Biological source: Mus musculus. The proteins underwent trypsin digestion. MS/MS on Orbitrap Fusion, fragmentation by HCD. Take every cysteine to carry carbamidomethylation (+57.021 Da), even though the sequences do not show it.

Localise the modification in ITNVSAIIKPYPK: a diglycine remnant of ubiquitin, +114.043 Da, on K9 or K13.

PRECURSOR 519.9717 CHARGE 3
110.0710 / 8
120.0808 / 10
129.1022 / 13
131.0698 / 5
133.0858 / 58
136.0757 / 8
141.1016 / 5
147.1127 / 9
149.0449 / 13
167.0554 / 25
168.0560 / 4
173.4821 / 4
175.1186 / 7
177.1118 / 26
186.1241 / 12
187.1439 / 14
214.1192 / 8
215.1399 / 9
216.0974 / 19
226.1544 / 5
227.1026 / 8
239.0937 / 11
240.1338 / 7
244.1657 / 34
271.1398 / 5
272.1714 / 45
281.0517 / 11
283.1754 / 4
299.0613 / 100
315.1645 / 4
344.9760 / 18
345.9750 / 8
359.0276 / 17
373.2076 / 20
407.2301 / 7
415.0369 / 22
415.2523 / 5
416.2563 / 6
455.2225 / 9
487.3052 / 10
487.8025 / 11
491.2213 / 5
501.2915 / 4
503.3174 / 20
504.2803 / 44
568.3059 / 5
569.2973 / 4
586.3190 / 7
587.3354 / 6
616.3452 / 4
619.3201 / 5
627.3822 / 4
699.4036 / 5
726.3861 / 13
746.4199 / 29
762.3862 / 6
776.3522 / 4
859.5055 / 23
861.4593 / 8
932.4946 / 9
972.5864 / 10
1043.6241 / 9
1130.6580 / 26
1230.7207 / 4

What is seen for y1 at 147.1127, y2 at 244.1657 and y4 at 504.2803 fits K9 and does not fit K13. The peptide is ITNVSAIIK[GG]PYPK, with the modification on K9.

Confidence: 99%
Annotation:
129.1022,y1-18
136.0757,imm(Y)
147.1127,y1
187.1439,a2
215.1399,b2
226.1544,y2-18
244.1657,y2
315.1645,int(TNV)
407.2301,y3
504.2803,y4
568.3059,b6-18
569.2973,b6-17
586.3190,b6
616.3452,int(IK[GG]PY)
699.4036,b7
746.4199,y5
859.5055,y6
972.5864,y7
1043.6241,y8
1130.6580,y9